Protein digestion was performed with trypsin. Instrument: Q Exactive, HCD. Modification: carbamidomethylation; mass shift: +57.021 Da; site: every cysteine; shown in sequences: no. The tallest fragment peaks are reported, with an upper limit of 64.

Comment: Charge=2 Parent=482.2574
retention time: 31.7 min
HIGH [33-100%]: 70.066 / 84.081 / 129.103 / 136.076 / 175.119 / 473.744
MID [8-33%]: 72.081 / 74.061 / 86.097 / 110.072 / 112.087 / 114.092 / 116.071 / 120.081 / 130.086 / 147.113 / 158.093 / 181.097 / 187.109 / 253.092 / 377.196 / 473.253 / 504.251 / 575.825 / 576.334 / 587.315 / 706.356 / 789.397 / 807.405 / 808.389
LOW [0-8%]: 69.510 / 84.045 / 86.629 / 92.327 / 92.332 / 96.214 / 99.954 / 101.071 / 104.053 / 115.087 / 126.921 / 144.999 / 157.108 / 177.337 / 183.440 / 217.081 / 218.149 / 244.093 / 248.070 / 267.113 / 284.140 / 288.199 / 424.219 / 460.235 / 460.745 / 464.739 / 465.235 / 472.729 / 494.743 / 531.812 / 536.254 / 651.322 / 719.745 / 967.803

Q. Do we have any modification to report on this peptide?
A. None.

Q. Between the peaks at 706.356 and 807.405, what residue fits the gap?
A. The distance between the peaks is 101.049, which fits the residue mass of threonine (T), 101.048.

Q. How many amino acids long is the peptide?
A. It has 8 residues.

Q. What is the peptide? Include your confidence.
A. RTISEMAR 90%

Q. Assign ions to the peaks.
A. 175.119 y1 | 377.196 y3 | 706.356 y6 | 807.405 y7 | 587.315 b5 | 789.397 b7 | 157.108 y1-H2O | 158.093 y1-NH3 | 473.253 parent-H2O²⁺ | 473.744 parent-NH3²⁺ | 74.061 immonium T | 84.045 immonium E-H2O | 86.097 immonium L/I | 104.053 immonium M | 112.087 immonium R-NH3

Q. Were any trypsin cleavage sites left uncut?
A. 1: after R1.

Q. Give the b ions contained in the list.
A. b5 and b7.

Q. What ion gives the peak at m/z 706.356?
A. m/z 706.356: y6, the last 6 residues (ISEMAR), charge 1+.

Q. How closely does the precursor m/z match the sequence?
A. The error is +3.6 ppm, given a calculated m/z of 482.2557.